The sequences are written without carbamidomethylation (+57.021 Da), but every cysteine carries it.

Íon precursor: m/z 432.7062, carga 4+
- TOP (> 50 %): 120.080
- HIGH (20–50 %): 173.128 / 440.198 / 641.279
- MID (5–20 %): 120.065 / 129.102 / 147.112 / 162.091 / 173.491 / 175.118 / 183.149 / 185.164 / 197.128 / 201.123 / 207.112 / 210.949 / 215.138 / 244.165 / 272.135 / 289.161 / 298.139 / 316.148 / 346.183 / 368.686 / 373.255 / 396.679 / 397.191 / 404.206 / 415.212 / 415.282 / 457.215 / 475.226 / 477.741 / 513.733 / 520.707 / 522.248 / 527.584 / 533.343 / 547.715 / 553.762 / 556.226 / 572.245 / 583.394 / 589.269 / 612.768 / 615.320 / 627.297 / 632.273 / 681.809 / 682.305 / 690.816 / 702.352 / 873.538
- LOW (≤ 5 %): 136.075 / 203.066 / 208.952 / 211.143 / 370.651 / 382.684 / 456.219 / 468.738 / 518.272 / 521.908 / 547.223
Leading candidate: FSLVGIAGQDLNEGNR with a calcium ion in place of two protons (+37.947 Da); the site is not settled - highly likely, 90%
Observed mass: 1726.796 Da
Matched peaks: y1 175.118; y2 289.161; y3 346.183; y4 475.226; y5 589.269; y6 702.352; y9++ 520.707; y10++ 556.226; y11++ 612.768; y12++ 641.279; y13++ 690.816; y2-NH3 272.135; y4-H2O 457.215; y5-NH3 572.245; y10-H2O++ 547.223; y10-NH3++ 547.715; y12-H2O++ 632.273; y13-H2O++ 681.809; y13-NH3++ 682.305; a2 207.112; internal-SL-CO 173.128; internal-SL 201.123; imm. F 120.080

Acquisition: The sample was sourced from Mus musculus. Protease for the digest: trypsin. The mass spectrometer used was Orbitrap Fusion Lumos, with HCD as the fragmentation method.